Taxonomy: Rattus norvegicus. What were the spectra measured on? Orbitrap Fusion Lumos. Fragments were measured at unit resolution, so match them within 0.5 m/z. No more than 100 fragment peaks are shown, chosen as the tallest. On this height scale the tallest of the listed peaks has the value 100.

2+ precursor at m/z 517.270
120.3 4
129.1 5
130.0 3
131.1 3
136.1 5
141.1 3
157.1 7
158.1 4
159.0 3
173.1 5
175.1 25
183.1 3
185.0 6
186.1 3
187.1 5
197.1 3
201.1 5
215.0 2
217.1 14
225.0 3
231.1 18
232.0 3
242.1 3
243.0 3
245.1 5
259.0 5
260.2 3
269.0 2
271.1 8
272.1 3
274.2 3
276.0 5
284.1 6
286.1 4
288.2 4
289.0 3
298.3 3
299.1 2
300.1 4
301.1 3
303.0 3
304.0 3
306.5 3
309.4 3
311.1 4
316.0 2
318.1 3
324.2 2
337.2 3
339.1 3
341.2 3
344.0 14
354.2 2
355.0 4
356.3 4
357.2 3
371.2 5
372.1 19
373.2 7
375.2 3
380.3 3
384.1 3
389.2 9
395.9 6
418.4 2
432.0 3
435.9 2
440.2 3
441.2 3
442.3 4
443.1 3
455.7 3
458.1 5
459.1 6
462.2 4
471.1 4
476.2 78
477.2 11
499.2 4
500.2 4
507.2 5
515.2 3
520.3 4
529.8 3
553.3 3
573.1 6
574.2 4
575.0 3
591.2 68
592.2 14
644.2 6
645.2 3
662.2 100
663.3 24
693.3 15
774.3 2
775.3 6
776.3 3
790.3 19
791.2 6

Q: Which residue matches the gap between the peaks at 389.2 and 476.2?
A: Observed difference: 87.0. Matching residue: serine (S). Residue mass: 87.0.

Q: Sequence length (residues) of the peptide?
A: The peptide is 9 residues long.

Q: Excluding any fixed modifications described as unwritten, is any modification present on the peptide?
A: Yes, it is modified: ammonia loss on the N-terminus.

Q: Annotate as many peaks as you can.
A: 175.1 (y1); 288.2 (y2); 389.2 (y3); 476.2 (y4); 591.2 (y5); 662.2 (y6); 775.3 (y7); 259.0 (b2); 372.1 (b3); 157.1 (y1-18); 271.1 (y2-17); 354.2 (b3-18); 231.1 (a2); 344.0 (a3); 373.2 (b3 iso1); 477.2 (y4 iso1); 592.2 (y5 iso1); 663.3 (y6 iso1); 776.3 (y7 iso1)

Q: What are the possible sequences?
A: [Ammonia-loss]-QFIADSTLR
Estimated probability: 99%
Could also be: nothing close

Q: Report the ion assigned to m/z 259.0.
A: m/z: 259.0 | Ion: b2 | Description: the first 2 residues (QF), charge 1+

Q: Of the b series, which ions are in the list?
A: b2 and b3.

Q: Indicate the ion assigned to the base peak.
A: mz=662.2; ion=y6; description=the last 6 residues (ADSTLR), charge 1+

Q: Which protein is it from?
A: Protein bassoon (Bsn, O88778), residues 2821 to 2829.